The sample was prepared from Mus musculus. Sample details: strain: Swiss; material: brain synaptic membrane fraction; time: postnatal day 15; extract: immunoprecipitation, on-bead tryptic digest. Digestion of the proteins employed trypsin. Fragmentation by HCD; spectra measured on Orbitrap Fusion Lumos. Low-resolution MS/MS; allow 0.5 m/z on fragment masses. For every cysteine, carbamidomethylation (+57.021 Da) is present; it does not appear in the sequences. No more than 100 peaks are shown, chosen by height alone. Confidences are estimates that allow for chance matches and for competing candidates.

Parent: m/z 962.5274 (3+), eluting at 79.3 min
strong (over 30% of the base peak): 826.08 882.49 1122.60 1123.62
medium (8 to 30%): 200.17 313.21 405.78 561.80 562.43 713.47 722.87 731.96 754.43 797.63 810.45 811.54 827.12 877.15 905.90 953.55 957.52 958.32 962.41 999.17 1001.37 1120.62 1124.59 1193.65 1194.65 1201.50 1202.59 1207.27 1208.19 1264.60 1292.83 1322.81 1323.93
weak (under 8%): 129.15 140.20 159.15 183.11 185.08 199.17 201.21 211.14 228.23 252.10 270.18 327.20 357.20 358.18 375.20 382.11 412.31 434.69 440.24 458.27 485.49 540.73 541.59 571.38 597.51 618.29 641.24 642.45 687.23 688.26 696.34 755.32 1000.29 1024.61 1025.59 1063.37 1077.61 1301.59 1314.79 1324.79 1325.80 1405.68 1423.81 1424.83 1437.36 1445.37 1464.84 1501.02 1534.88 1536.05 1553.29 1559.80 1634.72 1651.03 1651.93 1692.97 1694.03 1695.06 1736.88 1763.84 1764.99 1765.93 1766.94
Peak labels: y7 at 713.47; y7²⁺ at 357.20; y8 at 810.45; y8²⁺ at 405.78; y12 at 1122.60; y12²⁺ at 561.80; y14 at 1292.83; y15 at 1423.81; y18 at 1692.97; b4 at 412.31; b7 at 641.24; b8 at 754.43; b12²⁺ at 540.73; b13 at 1193.65; b13²⁺ at 597.51; b16²⁺ at 731.96; b17²⁺ at 797.63; b18²⁺ at 826.08; b19 at 1763.84; b19²⁺ at 882.49; y2-H2O at 270.18; b16-H2O²⁺ at 722.87; a1 at 129.15; b8 iso1 at 755.32; y8 iso1 at 811.54; y12 iso1 at 1123.62; b13 iso1 at 1194.65; y15 iso1 at 1424.83; y18 iso1 at 1694.03; b19 iso1 at 1764.99
Proposed peptide: RPASTAGLPTAGLPTAMGLPSGAPPGVATIR [good]
Monoisotopic mass: 2884.5593 Da
Matched intensity: 52%
Bonds covered: 11 of 30
Source protein: Protein MTSS 2 (Mtss2, Q6P9S0)
Location: 498-528
Species: Mus musculus
Measured neutral mass: 2884.560 Da